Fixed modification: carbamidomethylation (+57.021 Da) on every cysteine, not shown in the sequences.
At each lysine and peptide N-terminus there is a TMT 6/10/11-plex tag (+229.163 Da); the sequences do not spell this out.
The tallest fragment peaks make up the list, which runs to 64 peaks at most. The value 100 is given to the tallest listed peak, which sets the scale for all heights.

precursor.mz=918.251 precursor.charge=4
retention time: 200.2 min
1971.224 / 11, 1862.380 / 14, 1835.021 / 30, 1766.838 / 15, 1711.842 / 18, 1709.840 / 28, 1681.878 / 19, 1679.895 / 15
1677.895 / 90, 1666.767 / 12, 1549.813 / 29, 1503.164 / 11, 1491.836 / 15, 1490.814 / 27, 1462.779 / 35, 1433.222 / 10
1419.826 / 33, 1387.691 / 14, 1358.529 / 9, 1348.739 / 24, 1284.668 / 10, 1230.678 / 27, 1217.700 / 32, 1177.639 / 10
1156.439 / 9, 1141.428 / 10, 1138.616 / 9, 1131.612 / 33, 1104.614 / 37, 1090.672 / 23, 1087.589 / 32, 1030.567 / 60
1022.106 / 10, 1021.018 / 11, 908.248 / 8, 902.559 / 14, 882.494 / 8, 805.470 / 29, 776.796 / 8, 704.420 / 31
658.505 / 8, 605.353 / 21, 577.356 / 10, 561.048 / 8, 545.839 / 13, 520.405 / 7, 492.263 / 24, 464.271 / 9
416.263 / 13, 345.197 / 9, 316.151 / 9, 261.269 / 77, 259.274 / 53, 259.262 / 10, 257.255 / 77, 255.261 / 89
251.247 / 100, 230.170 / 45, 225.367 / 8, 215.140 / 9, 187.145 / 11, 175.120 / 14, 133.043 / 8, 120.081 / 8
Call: VKEFQVETIVDTLCSNMISDKEQLR
Est. probability: 90%
Bonds covered: 11 of 24 | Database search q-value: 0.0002 | Source protein: Cullin-associated NEDD8-dissociated protein 1 (MGAL_10B048999, A0A8B6GZC3) | Species: Mytilus galloprovincialis | Precursor neutral mass: 3668.975 Da
Ions assigned: 120.081 is imm(F) | 133.043 is imm(C(cam)) | 175.120 is y1 | 230.170 is tag ion | 316.151 is int(VDT) | 416.263 is y3 | 545.839 is b5²⁺ | 658.505 is a2 | 902.559 is y5 | 1087.589 is y7-NH3 | 1090.672 is b5 | 1104.614 is y7 | 1217.700 is y8 | 1348.739 is y9 | 1419.826 is b8 | 1462.779 is y10 | 1549.813 is y11 | 1709.840 is y12

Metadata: Sample species: Mytilus galloprovincialis. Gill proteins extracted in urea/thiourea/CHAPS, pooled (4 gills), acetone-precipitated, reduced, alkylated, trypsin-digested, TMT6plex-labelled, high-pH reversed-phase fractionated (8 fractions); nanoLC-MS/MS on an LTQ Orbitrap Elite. Sample details: run type: fraction series; material: gills; mixed conditions: control, solvent control (acetone) and TDCPP 10 µg/L at 7 and 28 days; extract: high pH reversed-phase peptide fraction; fraction: fraction 6. Digestion enzyme: trypsin. What were the spectra measured on? LTQ Orbitrap Elite.